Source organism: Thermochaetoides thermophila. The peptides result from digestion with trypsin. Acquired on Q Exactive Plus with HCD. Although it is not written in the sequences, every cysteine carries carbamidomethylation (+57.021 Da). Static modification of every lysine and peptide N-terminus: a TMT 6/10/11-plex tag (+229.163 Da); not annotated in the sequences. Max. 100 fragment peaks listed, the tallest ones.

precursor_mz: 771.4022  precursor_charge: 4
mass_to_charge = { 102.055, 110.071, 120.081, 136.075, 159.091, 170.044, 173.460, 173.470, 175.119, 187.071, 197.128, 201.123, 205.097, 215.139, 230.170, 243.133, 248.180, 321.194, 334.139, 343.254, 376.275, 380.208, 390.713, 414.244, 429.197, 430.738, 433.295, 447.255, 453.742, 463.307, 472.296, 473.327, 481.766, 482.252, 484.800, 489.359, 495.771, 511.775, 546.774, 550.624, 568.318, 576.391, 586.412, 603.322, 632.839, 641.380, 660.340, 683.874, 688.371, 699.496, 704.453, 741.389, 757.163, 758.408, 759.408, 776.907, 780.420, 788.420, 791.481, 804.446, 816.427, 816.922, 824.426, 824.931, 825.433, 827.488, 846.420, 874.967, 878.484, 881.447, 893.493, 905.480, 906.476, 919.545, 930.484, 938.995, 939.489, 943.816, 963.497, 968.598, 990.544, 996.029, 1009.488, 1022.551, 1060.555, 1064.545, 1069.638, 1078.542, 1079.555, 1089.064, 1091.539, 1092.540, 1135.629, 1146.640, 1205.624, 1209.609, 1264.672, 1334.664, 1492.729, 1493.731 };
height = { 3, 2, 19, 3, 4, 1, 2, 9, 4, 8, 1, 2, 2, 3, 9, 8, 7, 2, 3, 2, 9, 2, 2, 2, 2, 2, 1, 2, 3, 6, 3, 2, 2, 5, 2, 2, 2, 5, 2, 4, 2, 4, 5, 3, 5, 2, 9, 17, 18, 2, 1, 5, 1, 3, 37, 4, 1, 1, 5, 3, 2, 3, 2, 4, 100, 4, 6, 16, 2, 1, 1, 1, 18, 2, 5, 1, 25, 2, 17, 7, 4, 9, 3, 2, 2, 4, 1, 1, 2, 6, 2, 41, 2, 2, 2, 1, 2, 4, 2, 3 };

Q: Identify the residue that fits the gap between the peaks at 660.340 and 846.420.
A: Delta = 186.080; match: tryptophan (W) (residue mass 186.079).

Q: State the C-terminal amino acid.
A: Arginine, symbol R.

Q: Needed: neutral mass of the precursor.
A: Taking the proton mass 1.00728 off the m/z and then multiplying by 4 gives 3081.580 Da.

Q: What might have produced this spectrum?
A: IETDAFGEIEVPADKYWGAQTQR
Chance of being right: 99%
Lower-ranked matches: nothing close

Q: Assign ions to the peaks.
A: y12++ (825.43); b8+ (1092.54); b5+ (759.41); y14++ (939.49); imm(F) (120.08); b6+ (906.48); b4+ (688.37); b7+ (963.50); y9++ (683.87); y13++ (874.97); y15++ (996.03); y6+ (660.34); intact tag (230.17); int. DA (187.07); int. EI (243.13); y17++ (1089.06); y7+ (846.42); y14-H2O++ (930.48); y10++ (741.39); y1+ (175.12); b10+ (1334.66); imm(W) (159.09); y11++ (776.91); y12+++ (550.62); a8+ (1064.55); imm(Y) (136.08); int. PADKY (804.45); int. DAF (334.14); y8+ (1009.49); imm(E) (102.06); int. EI-CO (215.14); y12-NH3++ (816.92); b2+ (472.30); y5+ (603.32); b9+ (1205.62); int. PADK (641.38); b1+ (343.25); int. FG (205.10); a6+ (878.48); y12-H2O++ (816.43); y16++ (1060.56); int. GEIE (429.20); int. VP (197.13)

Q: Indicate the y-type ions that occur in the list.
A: y1, y5, y6, y7, y8, y9, y10, y11, y12, y13, y14, y15, y16 and y17.

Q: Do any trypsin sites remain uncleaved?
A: 1, namely after K15.

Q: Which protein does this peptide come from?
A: fumarate hydratase (CTHT_0012530, G0S168, Chaetomium thermophilum), residues 80 to 102.